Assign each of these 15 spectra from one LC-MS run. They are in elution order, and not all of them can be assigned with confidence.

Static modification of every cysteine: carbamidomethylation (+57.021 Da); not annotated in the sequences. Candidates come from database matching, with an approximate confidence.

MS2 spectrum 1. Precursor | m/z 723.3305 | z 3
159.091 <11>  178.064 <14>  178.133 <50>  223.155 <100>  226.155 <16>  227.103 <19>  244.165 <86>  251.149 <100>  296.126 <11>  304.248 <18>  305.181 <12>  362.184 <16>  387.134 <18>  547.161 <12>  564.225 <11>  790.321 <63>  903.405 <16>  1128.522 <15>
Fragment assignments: {"y2 +PK": 244.165, "y4 +CC": 564.225, "y6 +PE": 790.321, "y7 +L": 903.405, "b2 +HL": 251.149, "y2-H2O": 226.155, "b3-H2O": 362.184, "b5-NH3^2": 296.126, "a2": 223.155, "internal-PE": 227.103, "internal-PEC": 387.134, "internal-PECC": 547.161}
Ranking:
1) HLENNRCNQVLPECCPK | 90%
Modified residues: only the fixed ones
Error: -1.1 ppm
Bond coverage: 5 of 16
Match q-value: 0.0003

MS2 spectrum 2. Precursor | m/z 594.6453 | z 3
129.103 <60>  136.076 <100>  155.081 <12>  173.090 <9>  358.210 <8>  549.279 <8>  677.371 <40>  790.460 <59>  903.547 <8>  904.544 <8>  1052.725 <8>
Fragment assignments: {"y4": 358.210, "y6 +YR": 677.371, "y7 +I": 790.460, "y8 +I": 903.547, "y1-H2O": 129.103, "a2": 173.090, "internal-PG": 155.081, "immonium Y": 136.076, "y8 13C": 904.544}
Ranking:
1) EAGEKNSYIIYRPGGK | 90%
Modified residues: none
Error: +1.8 ppm
Bond coverage: 4 of 15
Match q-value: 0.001

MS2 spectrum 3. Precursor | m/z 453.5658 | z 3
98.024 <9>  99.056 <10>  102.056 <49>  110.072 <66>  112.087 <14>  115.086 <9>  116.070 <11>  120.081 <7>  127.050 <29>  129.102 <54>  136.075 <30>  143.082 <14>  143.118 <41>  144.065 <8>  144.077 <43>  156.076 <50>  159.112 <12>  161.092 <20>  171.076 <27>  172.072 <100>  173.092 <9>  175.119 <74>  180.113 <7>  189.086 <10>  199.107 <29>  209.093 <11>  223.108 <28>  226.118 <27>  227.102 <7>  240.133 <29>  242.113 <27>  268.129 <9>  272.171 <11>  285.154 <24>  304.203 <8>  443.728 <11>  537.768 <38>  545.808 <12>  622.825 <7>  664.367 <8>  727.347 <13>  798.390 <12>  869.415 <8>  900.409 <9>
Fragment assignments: {"y1 +R": 175.119, "y7^2": 443.728, "y9^2 +ST": 537.768, "y11^2 +GI": 622.825, "b2 +NG": 172.072, "b3 +I": 285.154, "y5-NH3": 727.347, "y6-NH3": 798.390, "y7-NH3": 869.415, "b3-NH3": 268.129, "a2": 144.077, "immonium R-NH3": 112.087, "immonium Y": 136.075}
Ranking:
1) NGISTAASYYRR | 90%
Modified residues: none
Error: +1.3 ppm
Bond coverage: 5 of 11
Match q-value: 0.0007

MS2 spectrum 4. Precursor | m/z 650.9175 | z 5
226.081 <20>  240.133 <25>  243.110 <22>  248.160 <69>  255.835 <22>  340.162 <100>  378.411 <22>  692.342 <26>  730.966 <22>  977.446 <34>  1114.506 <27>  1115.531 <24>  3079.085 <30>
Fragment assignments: {"y2 +TK": 248.160, "y8": 977.446, "y9 +H": 1114.506, "b2-NH3": 240.133, "internal-ANG": 243.110, "internal-QPN": 340.162}
Ranking:
1) QKVANGQQPNQPSASNMKEVHWDDEIATK | 60%
2) other | 40%

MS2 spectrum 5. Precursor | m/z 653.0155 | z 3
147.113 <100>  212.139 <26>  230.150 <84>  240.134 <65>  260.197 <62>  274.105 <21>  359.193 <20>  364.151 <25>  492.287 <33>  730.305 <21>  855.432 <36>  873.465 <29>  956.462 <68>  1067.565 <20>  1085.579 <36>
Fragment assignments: {"y1 +K": 147.113, "y2 +L": 260.197, "y4 +TM": 492.287, "y7 +TFD": 855.432, "b2 +TK": 230.150, "b3 +E": 359.193, "b8": 873.465, "b2-H2O": 212.139, "b10-NH3": 1085.579, "internal-SDA": 274.105, "internal-TFD": 364.151}
Ranking:
1) TKEKSDAIKTTFDTMLK | 99%
Modified residues: none
Error: +0.5 ppm
Bond coverage: 7 of 16
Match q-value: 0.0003

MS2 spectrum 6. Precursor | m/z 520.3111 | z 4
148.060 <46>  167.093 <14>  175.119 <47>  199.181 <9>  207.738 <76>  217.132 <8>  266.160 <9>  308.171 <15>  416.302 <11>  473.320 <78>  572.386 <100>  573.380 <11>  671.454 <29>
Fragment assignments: {"y1 +R": 175.119, "y4 +GIK": 473.320, "y5 +V": 572.386, "y6 +V": 671.454, "b3 +IGH": 308.171, "internal-HK": 266.160}
Ranking:
1) IGHKTKPSGPFGSLVVGIKR | 90%
Modified residues: none
Error: -0.4 ppm
Bond coverage: 5 of 19
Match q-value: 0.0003

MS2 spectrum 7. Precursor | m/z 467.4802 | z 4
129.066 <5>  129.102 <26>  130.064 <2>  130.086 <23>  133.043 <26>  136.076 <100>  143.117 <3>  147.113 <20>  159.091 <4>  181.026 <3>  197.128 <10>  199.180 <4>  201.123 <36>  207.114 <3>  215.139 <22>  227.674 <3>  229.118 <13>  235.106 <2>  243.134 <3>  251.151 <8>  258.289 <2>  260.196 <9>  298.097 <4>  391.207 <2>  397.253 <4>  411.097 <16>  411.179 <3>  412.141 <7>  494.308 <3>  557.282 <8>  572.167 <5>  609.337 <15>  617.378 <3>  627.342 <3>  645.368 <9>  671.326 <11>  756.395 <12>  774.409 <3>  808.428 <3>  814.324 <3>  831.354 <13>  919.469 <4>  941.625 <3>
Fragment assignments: {"y1 +K": 147.113, "y2 +I": 260.196, "y3 +H": 397.253, "y4 +C": 557.282, "y5 +N": 671.326, "y6 +C": 831.354, "b2 +VE": 229.118, "y1-H2O": 129.102, "y1-NH3": 130.086, "y6-NH3": 814.324, "a2": 201.123, "internal-EI-CO": 215.139, "internal-EI": 243.134, "internal-HI": 251.151, "internal-CH": 298.097, "internal-CHI": 411.179, "internal-NCH": 412.141, "internal-CNCH": 572.167, "immonium C(cam)": 133.043, "immonium Y": 136.076}
Ranking:
1) VEILRDFYCNCHIK | 99%
Modified residues: only the fixed ones
Error: +0.0 ppm
Bond coverage: 7 of 13
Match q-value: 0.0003

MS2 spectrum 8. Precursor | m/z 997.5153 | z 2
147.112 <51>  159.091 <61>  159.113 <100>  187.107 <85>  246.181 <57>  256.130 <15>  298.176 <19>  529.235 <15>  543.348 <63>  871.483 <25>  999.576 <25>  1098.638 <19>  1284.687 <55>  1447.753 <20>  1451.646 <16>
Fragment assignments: {"y1 +K": 147.112, "y2 +V": 246.181, "y5 +PSI": 543.348, "y8 +DVN": 871.483, "y9 +K": 999.576, "y10 +V": 1098.638, "y13 +YGE": 1447.753, "b2 +SV": 187.107, "b3-H2O": 256.130, "b5-H2O": 529.235, "a2": 159.113, "internal-PSI": 298.176, "immonium W": 159.091}
Ranking:
1) SVSSWYGEVKDVNPSIVK | 90%
Modified residues: none
Error: +0.2 ppm
Bond coverage: 8 of 17
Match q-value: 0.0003

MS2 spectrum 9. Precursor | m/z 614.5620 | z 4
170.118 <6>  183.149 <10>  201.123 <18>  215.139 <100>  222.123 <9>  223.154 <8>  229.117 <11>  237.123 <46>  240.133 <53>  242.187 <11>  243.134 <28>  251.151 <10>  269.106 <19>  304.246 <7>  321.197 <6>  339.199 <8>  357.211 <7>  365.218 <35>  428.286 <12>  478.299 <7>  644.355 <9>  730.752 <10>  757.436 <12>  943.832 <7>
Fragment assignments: {"y2 +FA": 237.123, "y3 +K": 365.218, "y4 +I": 478.299, "b2 +IE": 243.134, "a2": 215.139, "internal-VE-CO": 201.123, "internal-HI-CO": 223.154, "internal-VE": 229.117, "internal-IK": 242.187, "internal-HI": 251.151, "internal-EKV": 357.211}
Ranking:
1) IEKVEILRDFYCNCHIKFA | 60%
2) other | 40%

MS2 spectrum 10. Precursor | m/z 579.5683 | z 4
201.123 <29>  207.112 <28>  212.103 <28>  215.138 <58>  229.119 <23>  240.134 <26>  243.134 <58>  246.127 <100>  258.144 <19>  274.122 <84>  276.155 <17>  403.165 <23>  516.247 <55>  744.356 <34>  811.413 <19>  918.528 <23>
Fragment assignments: {"y2 +EK": 276.155, "y7": 918.528, "b2 +IC": 274.122, "b4 +LE": 516.247, "b6 +LD": 744.356, "y2-H2O": 258.144, "a2": 246.127, "internal-LD-CO": 201.123, "internal-LE-CO": 215.138, "internal-LD": 229.119, "internal-LE": 243.134, "internal-CLE": 403.165}
Ranking:
1) ICLELDIVQEAIKKEEKEK | 90%
Modified residues: only the fixed ones
Error: -0.6 ppm
Bond coverage: 5 of 18
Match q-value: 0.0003

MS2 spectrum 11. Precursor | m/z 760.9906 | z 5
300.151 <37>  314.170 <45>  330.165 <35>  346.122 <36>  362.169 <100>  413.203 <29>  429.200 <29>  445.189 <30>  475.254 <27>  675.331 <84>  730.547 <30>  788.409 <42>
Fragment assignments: {"b3 +FVD": 362.169, "b4 +L": 475.254, "b6 +AE": 675.331, "b7 +I": 788.409, "internal-LAE": 314.170, "internal-ISE": 330.165, "internal-SEE": 346.122, "internal-DLAE": 429.200}
Ranking:
1) FVDLAEIISELTSEEVISQTKEKIEDDKTHEPK | 60%
2) other | 40%

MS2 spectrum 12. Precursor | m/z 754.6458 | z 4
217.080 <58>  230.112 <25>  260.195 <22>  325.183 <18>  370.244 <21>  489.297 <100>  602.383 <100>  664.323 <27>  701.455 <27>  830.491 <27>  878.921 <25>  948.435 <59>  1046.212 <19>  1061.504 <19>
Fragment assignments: {"y2 +IK": 260.195, "y4 +TQ": 489.297, "y5 +I": 602.383, "y6 +V": 701.455, "y7 +E": 830.491, "b8": 948.435, "y3-H2O": 370.244, "internal-SE": 217.080, "internal-TQ": 230.112}
Ranking:
1) LGDERYVDLHEVISELTSEEVITQIK | 90%
Modified residues: none
Error: +3.1 ppm
Bond coverage: 6 of 25
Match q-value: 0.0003

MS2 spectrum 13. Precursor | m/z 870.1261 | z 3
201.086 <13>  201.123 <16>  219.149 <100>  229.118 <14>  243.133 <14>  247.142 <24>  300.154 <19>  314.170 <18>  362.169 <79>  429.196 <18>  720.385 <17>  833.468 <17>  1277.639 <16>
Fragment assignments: {"y6": 720.385, "y7 +I": 833.468, "y11": 1277.639, "b2 +FV": 247.142, "b3 +D": 362.169, "a2": 219.149, "internal-AE": 201.086, "internal-IS": 201.123, "internal-DL": 229.118, "internal-EI": 243.133, "internal-DLA": 300.154, "internal-LAE": 314.170, "internal-DLAE": 429.196}
Ranking:
1) FVDLAEIISELTSEEVISQTKEK | 60%
2) other | 40%

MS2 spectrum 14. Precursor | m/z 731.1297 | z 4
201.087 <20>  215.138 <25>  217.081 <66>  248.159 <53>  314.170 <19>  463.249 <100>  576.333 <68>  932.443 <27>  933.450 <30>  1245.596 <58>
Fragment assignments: {"y2 +TK": 248.159, "y4 +SQ": 463.249, "y5 +I": 576.333, "b8": 932.443, "b11 +LAE": 1245.596, "internal-AE": 201.087, "internal-LT": 215.138, "internal-SE": 217.081, "internal-LAE": 314.170, "b8 13C": 933.450}
Ranking:
1) LGDERFVDLAEIISELTSEEVISQTK | 60%
2) other | 40%

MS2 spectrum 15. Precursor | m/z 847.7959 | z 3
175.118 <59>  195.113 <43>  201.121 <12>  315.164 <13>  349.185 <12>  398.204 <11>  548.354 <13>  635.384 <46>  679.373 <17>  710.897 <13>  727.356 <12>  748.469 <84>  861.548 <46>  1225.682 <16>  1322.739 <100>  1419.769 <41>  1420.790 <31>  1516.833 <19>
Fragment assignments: {"y1 +R": 175.118, "y4 +FIL": 548.354, "y5 +S": 635.384, "y6 +L": 748.469, "y7 +I": 861.548, "y11": 1225.682, "y12 +P": 1322.739, "y13 +P": 1419.769, "y14 +P": 1516.833, "b2 +LS": 201.121, "b4 +GG": 315.164, "internal-PP": 195.113, "internal-PPPG": 349.185}
Ranking:
1) LSGGLTFYSVPPPGSGYILSFILR | 90%
Modified residues: none
Error: -0.8 ppm
Bond coverage: 11 of 23
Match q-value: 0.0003

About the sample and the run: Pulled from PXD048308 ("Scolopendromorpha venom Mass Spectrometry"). Recorded for this sample: organism: Hemiscolopendra marginata; material: whole venom; extract: tryptic digest with spiked E. coli protein standards. Digested with trypsin. Measured on Q Exactive HF.